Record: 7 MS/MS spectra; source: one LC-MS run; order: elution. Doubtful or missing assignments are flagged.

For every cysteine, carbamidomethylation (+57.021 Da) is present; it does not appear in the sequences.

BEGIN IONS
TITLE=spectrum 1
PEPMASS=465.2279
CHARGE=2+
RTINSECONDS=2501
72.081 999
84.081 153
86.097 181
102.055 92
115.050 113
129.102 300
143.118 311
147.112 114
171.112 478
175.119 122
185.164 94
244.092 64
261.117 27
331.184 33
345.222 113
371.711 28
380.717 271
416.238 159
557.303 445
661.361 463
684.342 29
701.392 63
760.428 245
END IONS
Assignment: GGEQPDLGR with an M+1 precursor 0.99
Chemical formula: C37H61N13O15; Taxon: Pseudomonas putida
Ions assigned: 557.303 [y5]; 86.097 [L/I immonium]; 175.119 [y1]; 115.050 [b2]; 345.222 [y3]; 102.055 [E immonium]; 244.092 [b3]

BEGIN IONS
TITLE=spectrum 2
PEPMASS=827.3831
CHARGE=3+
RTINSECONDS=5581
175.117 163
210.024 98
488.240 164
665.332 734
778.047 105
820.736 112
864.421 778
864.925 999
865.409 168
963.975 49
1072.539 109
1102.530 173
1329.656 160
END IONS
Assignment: YSDADAQPVSDPHQIQHDALDR with an M+2 precursor 0.60
Ions assigned: 864.925 [y15++ 13C]; 864.421 [y15++]; 665.332 [y11++]; 175.117 [y1]; 1329.656 [y11]; 963.975 [y17++]

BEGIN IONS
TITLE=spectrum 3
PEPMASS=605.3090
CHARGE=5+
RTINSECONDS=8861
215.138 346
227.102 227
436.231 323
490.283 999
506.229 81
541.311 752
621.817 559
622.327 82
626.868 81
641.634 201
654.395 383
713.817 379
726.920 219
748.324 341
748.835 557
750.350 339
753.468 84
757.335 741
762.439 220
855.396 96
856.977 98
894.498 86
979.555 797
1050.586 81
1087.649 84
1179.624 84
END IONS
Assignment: KNQDICHQSTVDSLTIEAPEVIGLHSK with an M+3 precursor 0.90
Chemical formula: C128H211N37O45S; Taxon: Pseudomonas putida
Ions assigned: 490.283 [y9++]; 979.555 [y9]; 541.311 [y5]; 757.335 [b13++]; 748.835 [b13-NH3++]; 654.395 [y6]; 713.817 [b12++]; 215.138 [int LT]; 748.324 [b13-H2O++]; 227.102 [int PE]; 855.396 [b15-H2O++]; 1179.624 [y11]; 753.468 [y7]; 1050.586 [y10]

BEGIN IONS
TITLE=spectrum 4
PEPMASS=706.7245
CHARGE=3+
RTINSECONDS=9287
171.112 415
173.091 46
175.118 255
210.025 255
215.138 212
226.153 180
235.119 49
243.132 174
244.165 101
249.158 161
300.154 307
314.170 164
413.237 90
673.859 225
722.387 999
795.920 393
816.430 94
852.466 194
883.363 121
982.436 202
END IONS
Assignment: VAELLFPHLDVQRPEQPK with an M+2 precursor 0.45; else VAELLFPHIDVQRPEQPK with an M+2 precursor 0.45
Ions assigned for the leading candidate: 722.387 [y12++]; 171.112 [b2]; 795.920 [y13++]; 300.154 [b3]; 673.859 [y11++]; 215.138 [int EL-CO]; 852.466 [y14++]; 226.153 [y2-H2O]; 243.132 [int EL]; 314.170 [int AEL]; 244.165 [y2]; 413.237 [b4]; 235.119 [int PH]

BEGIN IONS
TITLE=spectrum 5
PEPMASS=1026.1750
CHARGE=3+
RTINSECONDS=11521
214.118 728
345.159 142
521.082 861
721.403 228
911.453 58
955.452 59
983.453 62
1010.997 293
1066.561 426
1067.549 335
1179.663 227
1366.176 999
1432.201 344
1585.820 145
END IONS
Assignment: NVMPTAEQALPGRDTPMSLPEFHYVFK with an M+1 precursor 0.60
Ions assigned: 1366.176 [y24++]; 214.118 [b2]; 1010.997 [y17++]; 345.159 [b3]

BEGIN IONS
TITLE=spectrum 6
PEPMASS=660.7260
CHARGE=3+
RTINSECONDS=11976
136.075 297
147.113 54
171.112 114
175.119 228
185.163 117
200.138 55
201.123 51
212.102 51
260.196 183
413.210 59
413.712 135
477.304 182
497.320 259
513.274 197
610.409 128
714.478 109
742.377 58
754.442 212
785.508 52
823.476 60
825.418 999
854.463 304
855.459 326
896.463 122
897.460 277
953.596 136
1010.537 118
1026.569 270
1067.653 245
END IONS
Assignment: RGLVAIGSSAGGPAALEVLLK with an M+1 precursor 0.90
Chemical formula: C88H155N25O26; Taxon: Pseudomonas putida
Ions assigned: 1026.569 [b12]; 497.320 [b5]; 1067.653 [y11]; 260.196 [y2]; 477.304 [y9++]; 953.596 [y9]; 610.409 [b6]; 714.478 [y6]; 823.476 [b9-H2O]; 147.113 [y1]; 785.508 [y7]; 212.102 [int GGP]

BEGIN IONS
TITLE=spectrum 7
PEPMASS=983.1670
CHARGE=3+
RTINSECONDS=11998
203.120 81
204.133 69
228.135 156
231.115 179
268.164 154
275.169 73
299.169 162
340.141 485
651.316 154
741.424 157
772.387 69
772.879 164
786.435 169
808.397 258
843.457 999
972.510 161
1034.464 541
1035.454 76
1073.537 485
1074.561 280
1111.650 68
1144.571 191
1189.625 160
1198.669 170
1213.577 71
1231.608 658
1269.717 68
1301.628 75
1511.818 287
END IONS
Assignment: FRAGLDADGMPVALEAVSATEGPTEALAGK with an M+3 precursor 0.90
Chemical formula: C127H206N34O44S; Taxon: Pseudomonas putida
Ions assigned: 843.457 [y9]; 1231.608 [y13]; 1034.464 [b10]; 1073.537 [y11]; 1144.571 [y12]; 786.435 [y8]; 972.510 [y10]; 651.316 [b13++]; 268.164 [int PVA]; 1301.628 [b13]; 275.169 [y3]; 1213.577 [b12-NH3]; 772.387 [b15++]; 204.133 [y2]

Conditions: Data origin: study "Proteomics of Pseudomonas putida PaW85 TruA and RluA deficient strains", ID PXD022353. Source organism: Pseudomonas putida KT2440. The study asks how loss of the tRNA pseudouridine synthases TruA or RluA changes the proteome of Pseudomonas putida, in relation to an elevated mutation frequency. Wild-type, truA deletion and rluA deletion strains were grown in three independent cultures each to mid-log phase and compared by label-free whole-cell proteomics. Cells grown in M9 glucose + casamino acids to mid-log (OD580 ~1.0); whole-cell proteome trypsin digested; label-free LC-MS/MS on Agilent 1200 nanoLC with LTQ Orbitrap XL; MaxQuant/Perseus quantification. Conditions of this sample: strain: PaW85 (KT2440 isogenic); material: whole cells; genotype: rluA deletion; medium: M9 glucose + casamino acids; time: mid-log phase. Enzyme used for proteolysis: trypsin. The instrument used was LTQ Orbitrap XL.